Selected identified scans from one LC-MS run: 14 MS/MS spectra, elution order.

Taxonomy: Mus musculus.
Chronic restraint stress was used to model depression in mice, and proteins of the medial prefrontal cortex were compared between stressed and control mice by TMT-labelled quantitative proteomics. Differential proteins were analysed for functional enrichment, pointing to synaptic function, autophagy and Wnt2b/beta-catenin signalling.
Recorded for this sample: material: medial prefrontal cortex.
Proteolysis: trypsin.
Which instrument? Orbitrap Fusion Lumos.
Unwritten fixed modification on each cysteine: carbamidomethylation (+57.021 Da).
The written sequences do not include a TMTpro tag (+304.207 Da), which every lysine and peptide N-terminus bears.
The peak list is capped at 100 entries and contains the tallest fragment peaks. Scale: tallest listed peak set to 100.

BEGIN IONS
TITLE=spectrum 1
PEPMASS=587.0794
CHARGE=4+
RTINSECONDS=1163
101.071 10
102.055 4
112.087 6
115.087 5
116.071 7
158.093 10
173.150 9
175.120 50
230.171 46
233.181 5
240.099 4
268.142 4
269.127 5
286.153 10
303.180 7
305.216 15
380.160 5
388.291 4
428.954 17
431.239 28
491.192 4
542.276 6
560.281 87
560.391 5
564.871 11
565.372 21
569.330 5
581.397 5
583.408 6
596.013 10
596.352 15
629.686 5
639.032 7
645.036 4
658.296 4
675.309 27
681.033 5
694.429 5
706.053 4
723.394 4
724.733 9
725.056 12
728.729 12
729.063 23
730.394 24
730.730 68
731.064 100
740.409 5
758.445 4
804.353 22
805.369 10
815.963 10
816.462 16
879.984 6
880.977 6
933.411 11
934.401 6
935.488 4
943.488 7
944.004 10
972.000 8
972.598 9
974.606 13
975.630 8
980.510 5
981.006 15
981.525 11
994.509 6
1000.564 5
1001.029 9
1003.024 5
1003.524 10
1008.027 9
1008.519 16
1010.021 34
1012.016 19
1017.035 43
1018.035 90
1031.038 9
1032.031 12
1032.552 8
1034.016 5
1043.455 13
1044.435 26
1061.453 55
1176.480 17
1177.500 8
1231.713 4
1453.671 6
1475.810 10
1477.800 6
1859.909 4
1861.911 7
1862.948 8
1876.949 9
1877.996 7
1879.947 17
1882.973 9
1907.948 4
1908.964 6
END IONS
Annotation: Q immonium 101.071, E immonium 102.055, R-NH3 immonium 112.087, y1-NH3+ 158.093, y1+ 175.120, y2-NH3+ 286.153, y2+ 303.180, cleaved tag 305.216, b3+++ 428.954, y3+ 431.239, y4-H2O+ 542.276, y4+ 560.281, b7+++ 596.013, b7+++ M+1 596.352, b8+++ 639.032, y5+ 675.309, y6+ 804.353, y8-NH3+ 1044.435, y8+ 1061.453, y9+ 1176.480
Proposed sequence: KKDQEEDEQQR (confidence 0.99)

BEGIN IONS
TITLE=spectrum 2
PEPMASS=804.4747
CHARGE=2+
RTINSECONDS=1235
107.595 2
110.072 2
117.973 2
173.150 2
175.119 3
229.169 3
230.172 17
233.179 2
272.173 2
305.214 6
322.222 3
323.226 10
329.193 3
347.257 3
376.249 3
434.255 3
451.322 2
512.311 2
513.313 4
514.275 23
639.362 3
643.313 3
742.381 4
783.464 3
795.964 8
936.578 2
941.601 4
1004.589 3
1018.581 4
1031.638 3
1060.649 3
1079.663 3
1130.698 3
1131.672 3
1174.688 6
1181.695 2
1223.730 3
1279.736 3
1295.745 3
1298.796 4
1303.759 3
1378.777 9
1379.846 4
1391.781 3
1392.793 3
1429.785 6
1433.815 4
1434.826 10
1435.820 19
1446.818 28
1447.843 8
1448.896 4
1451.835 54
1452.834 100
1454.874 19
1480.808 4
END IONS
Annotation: y1+ 175.119, y2+ 272.173, cleaved tag 305.214, y3+ 329.193, b1+ 434.255, y6+ 514.275, y7+ 643.313, y8+ 742.381, prec-NH3++ 795.964, y9+ 1174.688, b7+ 1279.736, b9+ 1433.815
Proposed sequence: EKVEGGAGPR (confidence 0.90)

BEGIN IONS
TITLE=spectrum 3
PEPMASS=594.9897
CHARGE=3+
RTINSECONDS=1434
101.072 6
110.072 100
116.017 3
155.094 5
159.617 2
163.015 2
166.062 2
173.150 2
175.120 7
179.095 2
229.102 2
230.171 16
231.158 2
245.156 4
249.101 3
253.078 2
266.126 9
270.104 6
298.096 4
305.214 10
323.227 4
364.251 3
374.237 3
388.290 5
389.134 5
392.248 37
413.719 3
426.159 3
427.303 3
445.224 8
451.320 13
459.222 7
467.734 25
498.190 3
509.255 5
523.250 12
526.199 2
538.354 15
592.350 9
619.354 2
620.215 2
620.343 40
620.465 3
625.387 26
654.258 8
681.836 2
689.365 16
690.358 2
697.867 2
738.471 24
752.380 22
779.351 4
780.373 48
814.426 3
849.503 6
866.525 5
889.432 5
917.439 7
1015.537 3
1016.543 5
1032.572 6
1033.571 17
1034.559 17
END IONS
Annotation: Q immonium 101.072, H immonium 110.072, internal-PM 229.102, internal-HQ 266.126, internal-CH-CO 270.104, internal-CH 298.096, cleaved tag 305.214, a1+ 364.251, internal-PMC 389.134, b1+ 392.248, internal-CHQ 426.159, y1+ 451.320, b5++ 459.222, b6++ 523.250, y2+ 538.354, a3+ 592.350, b3+ 620.343, y3+ 625.387, y4+ 738.471, a4+ 752.380, b4+ 780.373, y5-NH3+ 849.503, y5+ 866.525, a5+ 889.432, b5+ 917.439
Proposed sequence: SPMCHQLSSK (confidence 0.99)

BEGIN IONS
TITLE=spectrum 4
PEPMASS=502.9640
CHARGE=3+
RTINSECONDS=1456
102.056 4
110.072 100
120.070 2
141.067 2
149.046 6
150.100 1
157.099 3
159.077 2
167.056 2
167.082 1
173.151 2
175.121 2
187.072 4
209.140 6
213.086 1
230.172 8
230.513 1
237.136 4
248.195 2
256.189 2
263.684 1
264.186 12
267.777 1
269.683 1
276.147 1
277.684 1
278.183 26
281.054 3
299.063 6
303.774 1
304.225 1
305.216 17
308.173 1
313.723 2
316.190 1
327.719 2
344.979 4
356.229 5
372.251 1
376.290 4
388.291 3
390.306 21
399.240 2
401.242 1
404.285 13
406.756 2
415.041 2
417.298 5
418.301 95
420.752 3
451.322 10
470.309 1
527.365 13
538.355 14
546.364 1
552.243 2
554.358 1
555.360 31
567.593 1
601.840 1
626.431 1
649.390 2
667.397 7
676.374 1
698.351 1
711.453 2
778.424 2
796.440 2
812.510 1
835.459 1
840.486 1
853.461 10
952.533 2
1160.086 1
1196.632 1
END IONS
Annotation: E immonium 102.056, H immonium 110.072, internal-VG 157.099, internal-GE-CO 159.077, internal-GE 187.072, internal-HV-CO 209.140, internal-HV 237.136, y2++ 269.683, b2++ 278.183, cleaved tag 305.216, b3++ 327.719, b4++ 356.229, a1+ 390.306, b1+ 418.301, b5++ 420.752, y1+ 451.322, a2+ 527.365, y2+ 538.355, b2+ 555.360, a3+ 626.431, y3-H2O+ 649.390, y3+ 667.397, b4+ 711.453, y4-H2O+ 778.424, y4+ 796.440, y5-H2O+ 835.459, b5+ 840.486, y5+ 853.461, y6+ 952.533
Proposed sequence: LHVGEESK (confidence 0.99)

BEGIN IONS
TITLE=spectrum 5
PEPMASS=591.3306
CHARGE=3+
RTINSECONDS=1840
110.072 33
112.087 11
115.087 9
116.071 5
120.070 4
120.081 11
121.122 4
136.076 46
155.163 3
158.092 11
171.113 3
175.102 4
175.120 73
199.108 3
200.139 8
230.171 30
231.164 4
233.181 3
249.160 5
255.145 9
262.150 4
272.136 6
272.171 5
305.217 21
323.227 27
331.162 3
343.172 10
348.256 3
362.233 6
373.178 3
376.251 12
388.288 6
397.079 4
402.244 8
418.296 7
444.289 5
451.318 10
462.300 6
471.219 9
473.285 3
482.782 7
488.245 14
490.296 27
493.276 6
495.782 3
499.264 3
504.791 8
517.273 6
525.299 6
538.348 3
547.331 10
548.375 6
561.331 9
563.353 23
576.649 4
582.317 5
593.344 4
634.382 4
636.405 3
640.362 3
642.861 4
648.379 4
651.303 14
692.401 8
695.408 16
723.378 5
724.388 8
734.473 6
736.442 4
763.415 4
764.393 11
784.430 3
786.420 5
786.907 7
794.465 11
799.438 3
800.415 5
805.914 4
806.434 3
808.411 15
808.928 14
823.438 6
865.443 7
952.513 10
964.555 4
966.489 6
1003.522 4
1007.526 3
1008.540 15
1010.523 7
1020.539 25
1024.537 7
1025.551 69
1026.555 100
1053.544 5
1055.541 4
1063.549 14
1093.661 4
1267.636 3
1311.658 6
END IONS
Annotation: R-NH3 immonium 112.087, F immonium 120.081, Y immonium 136.076, y1-NH3+ 158.092, y1+ 175.120, b1++ 231.164, y2-H2O+ 272.136, cleaved tag 305.217, y3-H2O+ 373.178, y4-NH3+ 471.219, y4+ 488.245, b6-H2O++ 495.782, b6++ 504.791, b7++ 561.331, b8++ 642.861, y5+ 651.303, b3-NH3+ 692.401, y6+ 764.393, b11++ 799.438, y7+ 865.443, y8+ 966.489, y9+ 1063.549, y11+ 1311.658
Proposed sequence: RFTPTTIYPTDR (confidence 0.99)

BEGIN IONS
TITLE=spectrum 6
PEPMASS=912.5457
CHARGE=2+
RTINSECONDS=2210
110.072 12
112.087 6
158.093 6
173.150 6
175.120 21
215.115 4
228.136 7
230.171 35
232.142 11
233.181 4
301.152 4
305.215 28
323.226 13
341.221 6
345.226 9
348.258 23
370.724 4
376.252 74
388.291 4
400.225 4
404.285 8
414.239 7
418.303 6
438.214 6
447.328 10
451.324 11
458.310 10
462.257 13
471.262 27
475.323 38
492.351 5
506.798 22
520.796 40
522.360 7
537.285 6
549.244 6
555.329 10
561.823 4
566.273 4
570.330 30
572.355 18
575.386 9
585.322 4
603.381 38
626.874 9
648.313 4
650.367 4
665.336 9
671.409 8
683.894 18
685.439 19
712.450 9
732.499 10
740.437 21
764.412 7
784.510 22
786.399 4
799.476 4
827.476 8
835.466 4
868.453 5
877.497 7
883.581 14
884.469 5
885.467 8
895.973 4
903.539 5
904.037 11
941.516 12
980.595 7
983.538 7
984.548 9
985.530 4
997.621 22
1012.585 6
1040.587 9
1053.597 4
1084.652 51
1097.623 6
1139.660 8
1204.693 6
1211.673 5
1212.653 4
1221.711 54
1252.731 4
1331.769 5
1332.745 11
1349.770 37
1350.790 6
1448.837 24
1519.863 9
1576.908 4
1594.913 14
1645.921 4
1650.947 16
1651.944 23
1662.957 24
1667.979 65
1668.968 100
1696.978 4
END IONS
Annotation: H immonium 110.072, R-NH3 immonium 112.087, y1-NH3+ 158.093, y1+ 175.120, y2-NH3+ 215.115, internal-VQ 228.136, y2+ 232.142, internal-SNV 301.152, cleaved tag 305.215, internal-INL 341.221, y3+ 345.226, a1+ 348.258, b1+ 376.252, internal-HSNV 438.214, a2+ 447.328, y4+ 458.310, b2+ 475.323, b7++ 520.796, y5-NH3+ 555.329, b8++ 570.330, y5+ 572.355, a3+ 575.386, b3+ 603.381, b9++ 626.874, b10++ 683.894, y6+ 685.439, a4+ 712.450, b4+ 740.437, y7+ 784.510, a5+ 799.476, b5+ 827.476, y8+ 883.581, prec-H2O++ 903.539, prec-NH3++ 904.037, b6+ 941.516, y9-NH3+ 980.595, y9+ 997.621, a7+ 1012.585, b7+ 1040.587, y10+ 1084.652, b8+ 1139.660, y11-NH3+ 1204.693, y11+ 1221.711, b9+ 1252.731, y12-H2O+ 1331.769, y12-NH3+ 1332.745, y12+ 1349.770, y13+ 1448.837
Proposed sequence: AVQHSNVVINLIGR (confidence 0.99)

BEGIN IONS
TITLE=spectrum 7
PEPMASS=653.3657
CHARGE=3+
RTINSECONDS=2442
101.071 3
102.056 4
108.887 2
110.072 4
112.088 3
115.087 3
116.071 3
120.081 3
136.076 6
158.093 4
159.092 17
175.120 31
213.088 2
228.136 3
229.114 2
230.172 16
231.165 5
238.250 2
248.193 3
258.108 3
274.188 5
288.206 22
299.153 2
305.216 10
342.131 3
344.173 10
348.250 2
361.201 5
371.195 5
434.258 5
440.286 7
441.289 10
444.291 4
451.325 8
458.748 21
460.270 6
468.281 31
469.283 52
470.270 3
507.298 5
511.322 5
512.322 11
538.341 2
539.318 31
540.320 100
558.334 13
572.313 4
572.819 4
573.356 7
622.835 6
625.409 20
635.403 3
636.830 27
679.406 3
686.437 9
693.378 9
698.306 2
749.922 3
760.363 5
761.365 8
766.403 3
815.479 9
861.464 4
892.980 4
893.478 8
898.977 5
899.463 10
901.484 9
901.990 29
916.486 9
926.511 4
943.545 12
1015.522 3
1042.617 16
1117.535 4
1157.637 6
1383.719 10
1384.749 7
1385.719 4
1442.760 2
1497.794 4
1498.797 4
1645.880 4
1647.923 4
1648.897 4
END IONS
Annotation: Q immonium 101.071, E immonium 102.056, R-NH3 immonium 112.088, y1-NH3+ 158.093, W immonium 159.092, y1+ 175.120, b1++ 231.165, cleaved tag 305.216, internal-PED 342.131, y2-NH3+ 344.173, y2+ 361.201, internal-QEI 371.195, b5++ 458.748, y3+ 460.270, b2-NH3+ 558.334, b7++ 572.313, b7++ M+1 572.819, y4+ 573.356, b8++ 636.830, y5+ 686.437, b9++ 693.378, internal-PEDVQE 698.306, b10++ 749.922, y6+ 815.479, b5-NH3+ 899.463, b5+ 916.486, y7-NH3+ 926.511, y7+ 943.545, y8+ 1042.617, y9+ 1157.637, y11+ 1383.719, b9+ 1385.719, y12+ 1497.794, b10+ 1498.797
Proposed sequence: RNPEDVQEIIVWR (confidence 0.99)

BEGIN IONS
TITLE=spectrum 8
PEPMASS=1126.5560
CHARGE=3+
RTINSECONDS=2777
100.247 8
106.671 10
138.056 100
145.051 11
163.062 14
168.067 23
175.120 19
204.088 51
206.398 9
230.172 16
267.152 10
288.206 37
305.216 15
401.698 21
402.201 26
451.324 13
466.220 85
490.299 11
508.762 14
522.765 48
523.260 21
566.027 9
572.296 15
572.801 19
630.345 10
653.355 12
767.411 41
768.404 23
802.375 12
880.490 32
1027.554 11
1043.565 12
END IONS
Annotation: y1+ 175.120, y2+ 288.206, cleaved tag 305.216, b5++ 401.698, b6++ 466.220, b7++ 522.765, b8++ 572.296, b8++ M+1 572.801, b3+ 630.345
Proposed sequence: MGHGDEIVLADANFPTSSICQCGPVEIR (confidence 0.90)

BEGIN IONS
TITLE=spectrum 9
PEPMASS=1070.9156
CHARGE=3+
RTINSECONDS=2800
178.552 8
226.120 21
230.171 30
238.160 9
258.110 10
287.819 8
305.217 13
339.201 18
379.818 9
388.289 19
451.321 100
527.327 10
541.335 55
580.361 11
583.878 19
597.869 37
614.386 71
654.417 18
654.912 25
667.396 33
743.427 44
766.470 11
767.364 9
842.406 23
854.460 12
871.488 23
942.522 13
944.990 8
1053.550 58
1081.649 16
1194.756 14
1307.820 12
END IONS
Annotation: cleaved tag 305.217, internal-IPQ 339.201, y1+ 451.321, b4++ 541.335, y2+ 580.361, b5++ 597.869, b6++ 654.417, y3+ 667.396, y4+ 766.470, b4+ 1081.649, b5+ 1194.756, b6+ 1307.820
Proposed sequence: KQSEIIPQLMSECEYVSEK (confidence 0.90)

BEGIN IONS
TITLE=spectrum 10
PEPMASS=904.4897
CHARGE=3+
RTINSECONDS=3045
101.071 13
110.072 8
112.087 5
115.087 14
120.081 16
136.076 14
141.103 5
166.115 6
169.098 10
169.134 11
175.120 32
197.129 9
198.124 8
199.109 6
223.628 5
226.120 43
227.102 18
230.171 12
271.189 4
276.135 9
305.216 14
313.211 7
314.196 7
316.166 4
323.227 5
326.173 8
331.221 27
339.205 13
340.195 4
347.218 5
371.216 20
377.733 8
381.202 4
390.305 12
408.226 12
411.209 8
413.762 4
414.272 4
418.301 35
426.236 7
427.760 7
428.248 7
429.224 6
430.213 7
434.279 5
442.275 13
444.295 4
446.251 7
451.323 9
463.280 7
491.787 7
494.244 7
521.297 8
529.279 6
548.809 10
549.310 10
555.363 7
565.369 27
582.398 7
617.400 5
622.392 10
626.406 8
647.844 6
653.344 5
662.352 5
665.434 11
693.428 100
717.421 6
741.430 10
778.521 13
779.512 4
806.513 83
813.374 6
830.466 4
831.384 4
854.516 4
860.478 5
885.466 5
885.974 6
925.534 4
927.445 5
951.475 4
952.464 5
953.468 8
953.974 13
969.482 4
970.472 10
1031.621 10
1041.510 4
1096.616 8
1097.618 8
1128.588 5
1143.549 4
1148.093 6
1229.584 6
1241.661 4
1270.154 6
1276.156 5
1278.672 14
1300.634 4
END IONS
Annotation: Q immonium 101.071, R-NH3 immonium 112.087, F immonium 120.081, Y immonium 136.076, internal-AP-CO 141.103, y2++ 166.115, internal-AP 169.098, y1+ 175.120, internal-PQ-CO 198.124, internal-PE-CO 199.109, y3++ 223.628, internal-PQ 226.120, internal-PE 227.102, internal-FQ 276.135, cleaved tag 305.216, y2-H2O+ 313.211, y2-NH3+ 314.196, y2+ 331.221, internal-QIP 339.205, y6++ 381.202, a1+ 390.305, b1+ 418.301, internal-PQIS 426.236, y3-NH3+ 429.224, y3+ 446.251, y8++ 494.244, b2+ 565.369, a3+ 665.434, b3+ 693.428, a4+ 778.521, b4+ 806.513, y17++ 953.468, y17++ M+1 953.974, y8-H2O+ 969.482, y8-NH3+ 970.472, b6+ 1031.621, y9-NH3+ 1041.510, y11-NH3+ 1229.584
Proposed sequence: LFQIPQISYASTAPELSDDRR (confidence 0.99)

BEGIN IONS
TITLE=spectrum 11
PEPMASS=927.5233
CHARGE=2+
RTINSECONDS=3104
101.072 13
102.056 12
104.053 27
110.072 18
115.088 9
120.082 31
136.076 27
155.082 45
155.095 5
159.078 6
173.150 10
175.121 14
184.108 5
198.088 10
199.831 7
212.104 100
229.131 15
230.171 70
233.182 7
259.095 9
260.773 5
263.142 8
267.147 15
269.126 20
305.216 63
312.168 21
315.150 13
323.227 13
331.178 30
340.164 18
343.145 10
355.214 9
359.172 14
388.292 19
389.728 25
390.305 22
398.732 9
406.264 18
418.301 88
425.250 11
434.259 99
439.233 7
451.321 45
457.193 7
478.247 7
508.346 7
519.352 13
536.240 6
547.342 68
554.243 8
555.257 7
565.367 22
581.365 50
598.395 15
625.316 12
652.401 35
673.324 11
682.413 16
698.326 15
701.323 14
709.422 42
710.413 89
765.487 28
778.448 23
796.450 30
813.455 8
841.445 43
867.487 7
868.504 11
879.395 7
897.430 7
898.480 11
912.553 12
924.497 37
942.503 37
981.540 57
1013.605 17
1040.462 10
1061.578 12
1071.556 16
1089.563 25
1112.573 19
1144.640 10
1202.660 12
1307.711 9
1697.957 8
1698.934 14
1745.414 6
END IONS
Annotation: E immonium 102.056, M immonium 104.053, F immonium 120.082, Y immonium 136.076, cleaved tag 305.216, a1+ 406.264, b1+ 434.259, y1+ 451.321, a2+ 519.352, b2+ 547.342, y2+ 565.367, y3+ 652.401, a3+ 682.413, b3+ 710.413, y4+ 765.487, a4+ 813.455, b4+ 841.445, y5+ 912.553, b5-H2O+ 924.497, b5+ 942.503, y6+ 1013.605, a6+ 1061.578, b6-H2O+ 1071.556, b6+ 1089.563, y7+ 1144.640, b7+ 1202.660, y8+ 1307.711
Proposed sequence: EIYMTFLSNK (confidence 0.99)

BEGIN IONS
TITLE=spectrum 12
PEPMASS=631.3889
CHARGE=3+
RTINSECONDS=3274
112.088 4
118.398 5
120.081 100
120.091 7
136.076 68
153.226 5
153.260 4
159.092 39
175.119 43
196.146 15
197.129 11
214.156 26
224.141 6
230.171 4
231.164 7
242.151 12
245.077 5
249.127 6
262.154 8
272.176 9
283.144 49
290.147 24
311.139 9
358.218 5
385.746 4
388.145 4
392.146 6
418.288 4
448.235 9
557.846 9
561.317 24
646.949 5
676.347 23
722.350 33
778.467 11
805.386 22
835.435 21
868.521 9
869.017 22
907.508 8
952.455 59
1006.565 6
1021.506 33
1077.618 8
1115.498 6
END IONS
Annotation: R-NH3 immonium 112.088, F immonium 120.081, y1+ 175.119, b1++ 231.164, b7++ 557.846, y6+ 778.467, y7+ 907.508, y8+ 1006.565, y9+ 1077.618
Proposed sequence: RILQAVEFPFLVR (confidence 0.99)

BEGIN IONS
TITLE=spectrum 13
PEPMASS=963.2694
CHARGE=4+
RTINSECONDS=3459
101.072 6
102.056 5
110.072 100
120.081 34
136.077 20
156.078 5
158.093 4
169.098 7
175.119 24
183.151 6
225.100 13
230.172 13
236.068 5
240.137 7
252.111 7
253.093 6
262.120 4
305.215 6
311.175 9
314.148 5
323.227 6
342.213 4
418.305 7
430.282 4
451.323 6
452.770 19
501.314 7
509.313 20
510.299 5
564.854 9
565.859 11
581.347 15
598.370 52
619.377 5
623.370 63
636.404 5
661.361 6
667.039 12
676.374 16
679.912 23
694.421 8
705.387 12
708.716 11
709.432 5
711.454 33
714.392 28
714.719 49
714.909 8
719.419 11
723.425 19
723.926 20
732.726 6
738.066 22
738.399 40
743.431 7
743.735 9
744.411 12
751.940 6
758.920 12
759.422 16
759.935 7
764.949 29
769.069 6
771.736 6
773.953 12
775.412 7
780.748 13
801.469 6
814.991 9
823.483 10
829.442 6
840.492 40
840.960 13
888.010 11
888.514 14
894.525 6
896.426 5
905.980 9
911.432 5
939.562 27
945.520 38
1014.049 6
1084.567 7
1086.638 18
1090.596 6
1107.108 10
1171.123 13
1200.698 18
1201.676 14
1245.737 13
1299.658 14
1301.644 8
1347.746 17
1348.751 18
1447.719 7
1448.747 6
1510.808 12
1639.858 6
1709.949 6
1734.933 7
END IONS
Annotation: Q immonium 101.072, E immonium 102.056, H immonium 110.072, F immonium 120.081, Y immonium 136.077, y1-NH3+ 158.093, internal-PA 169.098, y1+ 175.119, internal-DH-CO 225.100, internal-PAA 240.137, internal-HN 252.111, internal-DH 253.093, internal-FN 262.120, cleaved tag 305.215, internal-PAAA 311.175, internal-NAQ 314.148, y3-NH3+ 342.213, y4+ 430.282, b5++ 452.770, y5+ 501.314, b6++ 509.313, b7++ 565.859, y6-NH3+ 581.347, y6+ 598.370, b8++ 623.370, b15+++ 676.374, b9++ 679.912, y7-NH3+ 694.421, y7+ 711.454, b16+++ 714.392, b10-NH3++ 714.909, b3-NH3+ 719.419, b10++ 723.425, b10++ M+1 723.926, b17+++ 738.066, b17+++ M+1 738.399, b11-H2O++ 764.949, b11++ 773.953, b18+++ 780.748, b12++ 823.483, y8+ 840.492, b13++ 888.010, b13++ M+1 888.514, y9+ 939.562, b14++ 945.520, b15++ 1014.049, y10+ 1086.638, b8+ 1245.737, y12+ 1347.746, y12+ M+1 1348.751, b22-NH3++ 1447.719, y13+ 1510.808
Proposed sequence: RFQPALLDLSTVEDHNAQYFNFVELPAAALR (confidence 0.99)

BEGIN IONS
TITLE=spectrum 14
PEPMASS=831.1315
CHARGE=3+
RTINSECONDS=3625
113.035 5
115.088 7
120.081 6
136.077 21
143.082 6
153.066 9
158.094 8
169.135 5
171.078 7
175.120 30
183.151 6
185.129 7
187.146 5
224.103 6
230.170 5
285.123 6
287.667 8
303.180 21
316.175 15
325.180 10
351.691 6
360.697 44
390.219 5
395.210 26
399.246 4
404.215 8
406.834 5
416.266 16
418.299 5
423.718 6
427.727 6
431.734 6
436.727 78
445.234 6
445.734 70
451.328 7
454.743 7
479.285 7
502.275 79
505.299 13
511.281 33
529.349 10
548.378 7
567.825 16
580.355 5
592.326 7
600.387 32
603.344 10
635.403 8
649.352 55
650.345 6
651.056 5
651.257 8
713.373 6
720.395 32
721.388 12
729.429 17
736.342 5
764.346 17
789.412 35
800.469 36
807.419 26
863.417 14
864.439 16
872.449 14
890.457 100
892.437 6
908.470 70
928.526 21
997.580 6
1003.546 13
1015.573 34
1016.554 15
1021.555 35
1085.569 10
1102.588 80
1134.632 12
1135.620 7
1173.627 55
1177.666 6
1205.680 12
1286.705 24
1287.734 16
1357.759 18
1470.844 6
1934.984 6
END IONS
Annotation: y1-NH3+ 158.094, y1+ 175.120, internal-LA 185.129, y3+ 303.180, y4+ 416.266, b2+ 505.299, y5+ 529.349, b3+ 592.326, y6+ 600.387, b4+ 649.352, b5+ 720.395, y7+ 729.429, b6-H2O+ 789.412, y8+ 800.469, b6+ 807.419, b7-H2O+ 890.457, b7+ 908.470, y9+ 928.526, b8-H2O+ 1003.546, y10+ 1015.573, b8+ 1021.555, y11-NH3+ 1085.569, y11+ 1102.588, b9+ 1134.632, y12+ 1173.627, b10+ 1205.680, y13+ 1286.705, y14+ 1357.759, y15+ 1470.844
Proposed sequence: AESGASTILALASSQAEALLGAR (confidence 0.99)